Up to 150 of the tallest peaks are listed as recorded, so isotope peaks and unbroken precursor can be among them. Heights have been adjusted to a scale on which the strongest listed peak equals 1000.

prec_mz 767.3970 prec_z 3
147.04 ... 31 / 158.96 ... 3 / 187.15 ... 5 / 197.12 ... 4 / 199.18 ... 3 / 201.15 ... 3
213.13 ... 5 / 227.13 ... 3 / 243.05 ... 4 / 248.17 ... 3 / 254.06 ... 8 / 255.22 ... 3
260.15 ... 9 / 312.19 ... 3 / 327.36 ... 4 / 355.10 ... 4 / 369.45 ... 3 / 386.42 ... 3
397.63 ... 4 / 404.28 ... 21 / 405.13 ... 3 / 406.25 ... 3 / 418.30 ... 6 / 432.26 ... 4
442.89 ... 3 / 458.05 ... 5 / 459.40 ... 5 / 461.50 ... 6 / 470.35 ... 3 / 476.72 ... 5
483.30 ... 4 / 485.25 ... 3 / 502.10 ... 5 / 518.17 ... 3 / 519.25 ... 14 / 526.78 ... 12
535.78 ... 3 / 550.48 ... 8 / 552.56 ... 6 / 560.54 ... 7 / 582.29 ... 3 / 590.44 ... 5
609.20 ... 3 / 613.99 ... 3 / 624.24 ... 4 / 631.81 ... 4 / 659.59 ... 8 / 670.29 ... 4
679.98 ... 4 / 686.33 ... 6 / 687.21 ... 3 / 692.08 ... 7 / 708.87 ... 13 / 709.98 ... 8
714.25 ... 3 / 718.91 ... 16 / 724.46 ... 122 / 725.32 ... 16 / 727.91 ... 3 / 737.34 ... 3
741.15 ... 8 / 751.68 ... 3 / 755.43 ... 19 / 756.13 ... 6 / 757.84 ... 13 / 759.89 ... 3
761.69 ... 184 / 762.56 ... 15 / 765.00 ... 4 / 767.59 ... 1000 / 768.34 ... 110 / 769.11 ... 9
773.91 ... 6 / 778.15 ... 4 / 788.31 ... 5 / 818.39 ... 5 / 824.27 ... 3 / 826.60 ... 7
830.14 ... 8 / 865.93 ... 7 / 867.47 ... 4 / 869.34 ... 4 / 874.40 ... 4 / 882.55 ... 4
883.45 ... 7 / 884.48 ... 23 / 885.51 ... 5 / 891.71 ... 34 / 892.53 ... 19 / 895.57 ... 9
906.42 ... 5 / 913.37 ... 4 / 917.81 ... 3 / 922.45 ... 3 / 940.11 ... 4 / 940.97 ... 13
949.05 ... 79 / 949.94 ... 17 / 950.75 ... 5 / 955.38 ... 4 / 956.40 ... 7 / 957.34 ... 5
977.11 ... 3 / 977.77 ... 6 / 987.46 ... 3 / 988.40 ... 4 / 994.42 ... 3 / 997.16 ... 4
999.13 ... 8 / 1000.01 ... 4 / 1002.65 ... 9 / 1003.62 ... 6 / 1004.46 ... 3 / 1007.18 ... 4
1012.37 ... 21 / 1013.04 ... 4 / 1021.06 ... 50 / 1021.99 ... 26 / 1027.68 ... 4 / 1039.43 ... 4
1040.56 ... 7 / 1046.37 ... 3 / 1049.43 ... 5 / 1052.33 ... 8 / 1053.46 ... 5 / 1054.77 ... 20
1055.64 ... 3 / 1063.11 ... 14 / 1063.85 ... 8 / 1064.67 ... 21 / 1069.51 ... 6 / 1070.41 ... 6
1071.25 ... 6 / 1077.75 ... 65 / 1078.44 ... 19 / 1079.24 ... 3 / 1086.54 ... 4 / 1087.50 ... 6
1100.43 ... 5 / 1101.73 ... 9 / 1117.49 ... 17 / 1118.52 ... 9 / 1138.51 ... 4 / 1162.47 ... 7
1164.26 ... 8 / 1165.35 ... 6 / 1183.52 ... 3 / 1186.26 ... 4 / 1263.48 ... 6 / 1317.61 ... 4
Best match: EPQRMIEVSIPVRMDDGSLK, 99%
Mods: none
Calculated monoisotopic mass: 2299.1664 Da
Precursor mass error: +1.2 ppm
Backbone bonds with an ion: 11 of 19
Protein's organism: Filifactor alocis
Neutral mass: 2299.169 Da
Order not shown by the fragments: P2-Q3, M5-I6, S9-I10, P11-D15, G17-S18
Peak labels:
  147.04 y1+
  355.10 b3+
  404.28 y4+
  405.13 y4+ iso1
  519.25 y5+
  624.24 b5-H2O+
  708.87 y13++
  724.46 y19+++
  755.43 b6+
  761.69 p-H2O+++
  884.48 b7+
  885.51 b7+ iso1
  891.71 b15++
  895.57 y16++
  949.05 b16++
  1021.06 b18++
  1077.75 b19++
  1117.49 y10+
  1118.52 y10+ iso1
  1317.61 y12+

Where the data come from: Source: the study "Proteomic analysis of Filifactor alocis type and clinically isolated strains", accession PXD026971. Sample from Filifactor alocis. Conditions of this sample: material: cells; medium: fastidious anaerobe agar; time: 3 days; extract: tryptic digest (PreOmics iST). Digestion was done with trypsin. The measurements used Orbitrap Fusion as the mass spectrometer and HCD for fragmentation. Fragment tolerance: 0.5 m/z.